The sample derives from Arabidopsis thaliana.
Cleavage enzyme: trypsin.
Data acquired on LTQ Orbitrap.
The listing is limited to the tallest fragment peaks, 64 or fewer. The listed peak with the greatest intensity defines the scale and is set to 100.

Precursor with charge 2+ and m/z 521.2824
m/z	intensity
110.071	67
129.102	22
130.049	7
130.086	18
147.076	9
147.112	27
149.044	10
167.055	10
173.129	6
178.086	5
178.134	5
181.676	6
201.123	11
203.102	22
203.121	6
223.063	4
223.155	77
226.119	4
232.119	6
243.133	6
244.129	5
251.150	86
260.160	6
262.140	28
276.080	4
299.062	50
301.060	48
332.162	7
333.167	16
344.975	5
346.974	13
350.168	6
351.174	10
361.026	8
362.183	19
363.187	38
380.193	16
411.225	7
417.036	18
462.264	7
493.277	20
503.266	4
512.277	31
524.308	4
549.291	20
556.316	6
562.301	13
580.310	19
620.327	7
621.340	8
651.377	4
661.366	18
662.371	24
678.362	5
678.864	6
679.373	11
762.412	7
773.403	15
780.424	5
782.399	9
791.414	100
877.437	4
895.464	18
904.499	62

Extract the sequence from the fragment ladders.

The precursor's neutral mass is 1040.550 Da, given m/z 521.2824 and charge 2+.

The y-ion series, read from the C-terminus, with a start of 19.018 (water plus a proton):
y1 147.112: +128.094 = K
y2 262.140: +115.028 = D
y3 363.187: +101.047 = T
y5 549.291: +186.104 = a mass that would fit S + V
y6 662.371: +113.080 = L/I
y7 791.414: +129.043 = E
y8 904.499: +113.085 = L/I
Between the last y ion and the whole peptide (MH+): 137.06 = H

b-ion ladder, read starting at the N-terminus, from a single proton (1.007):
b2 251.150: +250.143 = a mass that would fit H + L/I
b3 380.193: +129.043 = E
b4 493.277: +113.084 = L/I
b5 580.310: +87.033 = S
b6 679.373: +99.063 = V
b7 780.424: +101.051 = T
Final b -> MH+ less water: 243.12 = a mass that would fit D + K, or R + S

The matched peptide reads HLEISVTDK and has a calculated mass of 1040.550 Da. These steps cannot tell L from I.

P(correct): 99%
Peak annotations:
110.071: imm. H
129.102: y1-H2O+
130.086: y1-NH3+
147.112: y1+
173.129: internal IS-CO
201.123: internal IS
223.155: a2+
243.133: internal LE
244.129: y2-H2O+
251.150: b2+
262.140: y2+
362.183: b3-H2O+
363.187: y3+
380.193: b3+
493.277: b4+
512.277: prec-H2O++
549.291: y5+
562.301: b5-H2O+
580.310: b5+
651.377: a6+
661.366: b6-H2O+
662.371: y6+
679.373: b6+
762.412: b7-H2O+
773.403: y7-H2O+
780.424: b7+
791.414: y7+
877.437: b8-H2O+
904.499: y8+